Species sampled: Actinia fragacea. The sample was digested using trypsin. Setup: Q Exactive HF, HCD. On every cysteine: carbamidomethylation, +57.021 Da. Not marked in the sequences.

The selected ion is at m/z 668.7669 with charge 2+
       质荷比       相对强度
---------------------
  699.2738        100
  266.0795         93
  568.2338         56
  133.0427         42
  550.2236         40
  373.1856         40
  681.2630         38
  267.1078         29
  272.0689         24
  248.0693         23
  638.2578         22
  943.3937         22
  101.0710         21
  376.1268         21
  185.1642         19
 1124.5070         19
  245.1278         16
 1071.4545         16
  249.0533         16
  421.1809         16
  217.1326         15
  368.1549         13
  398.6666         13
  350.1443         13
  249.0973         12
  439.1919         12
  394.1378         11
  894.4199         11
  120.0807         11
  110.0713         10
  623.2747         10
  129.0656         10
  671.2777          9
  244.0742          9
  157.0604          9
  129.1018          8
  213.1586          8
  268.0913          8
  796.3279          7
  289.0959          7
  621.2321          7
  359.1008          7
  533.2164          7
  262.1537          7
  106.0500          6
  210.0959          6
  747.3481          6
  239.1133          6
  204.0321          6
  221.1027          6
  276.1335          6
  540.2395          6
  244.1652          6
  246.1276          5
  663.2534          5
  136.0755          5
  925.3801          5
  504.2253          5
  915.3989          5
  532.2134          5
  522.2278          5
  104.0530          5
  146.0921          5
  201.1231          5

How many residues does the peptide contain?
It has 11 residues.

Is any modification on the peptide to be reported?
Negative.

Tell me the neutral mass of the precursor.
The calculation (m/z − 1.00728) × 2 returns 1335.519 Da.

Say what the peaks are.
106.0500 [y1] | 266.0795 [y2] | 394.1378 [y3] | 638.2578 [y5] | 267.1078 [b2] | 368.1549 [b3] | 439.1919 [b4] | 568.2338 [b5] | 699.2738 [b6] | 350.1443 [b6++] | 796.3279 [b7] | 398.6666 [b7++] | 943.3937 [b8] | 1071.4545 [b9] | 248.0693 [y2-H2O] | 376.1268 [y3-H2O] | 621.2321 [y5-NH3] | 249.0973 [b2-H2O] | 421.1809 [b4-H2O] | 550.2236 [b5-H2O] | 681.2630 [b6-H2O] | 925.3801 [b8-H2O] | 239.1133 [a2] | 540.2395 [a5] | 671.2777 [a6] | 915.3989 [a8] | 217.1326 [internal PF-CO] | 245.1278 [internal PF] | 276.1335 [internal FQ] | 289.0959 [internal QC] | 373.1856 [internal PFQ] | 504.2253 [internal MPFQ] | 533.2164 [internal PFQC] | 101.0710 [Q immonium] | 104.0530 [M immonium] | 110.0713 [H immonium] | 120.0807 [F immonium] | 133.0427 [C(cam) immonium]

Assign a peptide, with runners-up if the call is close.
EHTAEMPFQCS
ID confidence: 99%

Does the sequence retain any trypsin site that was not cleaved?
The peptide contains none.

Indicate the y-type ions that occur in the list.
y1, y2, y3 and y5.

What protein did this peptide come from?
ZP domain-containing protein-like (LOC116301744, A0A6P8IIX3, Actinia tenebrosa), residues 128 to 138.

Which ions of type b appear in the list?
b2, b3, b4, b5, b6, b7, b8 and b9.